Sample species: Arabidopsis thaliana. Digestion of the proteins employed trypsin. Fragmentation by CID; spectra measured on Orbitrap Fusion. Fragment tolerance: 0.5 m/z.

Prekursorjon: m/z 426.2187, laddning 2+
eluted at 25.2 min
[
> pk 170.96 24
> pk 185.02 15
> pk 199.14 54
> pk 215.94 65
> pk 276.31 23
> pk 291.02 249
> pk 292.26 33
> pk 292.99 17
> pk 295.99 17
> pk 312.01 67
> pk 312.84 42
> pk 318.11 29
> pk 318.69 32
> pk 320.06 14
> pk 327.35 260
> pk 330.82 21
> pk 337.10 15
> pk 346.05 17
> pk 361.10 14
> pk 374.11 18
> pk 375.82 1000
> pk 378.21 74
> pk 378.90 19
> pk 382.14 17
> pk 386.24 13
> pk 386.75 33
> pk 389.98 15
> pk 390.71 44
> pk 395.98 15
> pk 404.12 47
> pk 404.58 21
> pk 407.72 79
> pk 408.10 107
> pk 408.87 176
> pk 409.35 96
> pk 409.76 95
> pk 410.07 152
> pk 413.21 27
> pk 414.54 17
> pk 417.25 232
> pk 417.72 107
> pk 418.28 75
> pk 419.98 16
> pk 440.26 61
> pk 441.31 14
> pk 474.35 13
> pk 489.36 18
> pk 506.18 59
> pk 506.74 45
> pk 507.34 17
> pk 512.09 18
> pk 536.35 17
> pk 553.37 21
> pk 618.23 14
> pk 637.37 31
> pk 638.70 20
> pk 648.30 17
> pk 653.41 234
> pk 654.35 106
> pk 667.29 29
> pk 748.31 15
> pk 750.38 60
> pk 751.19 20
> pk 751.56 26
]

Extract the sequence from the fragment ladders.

Precursor m/z 426.2187 at 2+ works out to 850.423 Da neutral mass.

y ions: C-terminus first, starting mass water plus a proton (19.018):
y(n) 291.02: +272.00 = a stretch that the mass alone does not identify
y(n) 378.21: +87.19 = S
y(n) 506.18: +127.97 = K/Q
y(n) 653.41: +147.23 = F
y(n) 750.38: +96.97 = P
How far from the last y ion to MH+? 101.05 = T

So far the sequence reads TPF(K/Q)S[272.00 Da], with masses in place of the unread parts.

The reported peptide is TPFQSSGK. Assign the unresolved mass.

272.00 = SGK (calculated 272.148)
The whole peptide comes to 850.418 Da, against 850.423 measured.

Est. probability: 99%
Peak assignments: 199.14: b2 | 291.02: y3 | 327.35: y6++ | 375.82: y7++ | 378.21: y4 | 417.25: parent-H2O++ | 506.18: y5 | 653.41: y6 | 654.35: y6 M+1 | 750.38: y7 | 751.19: y7 M+1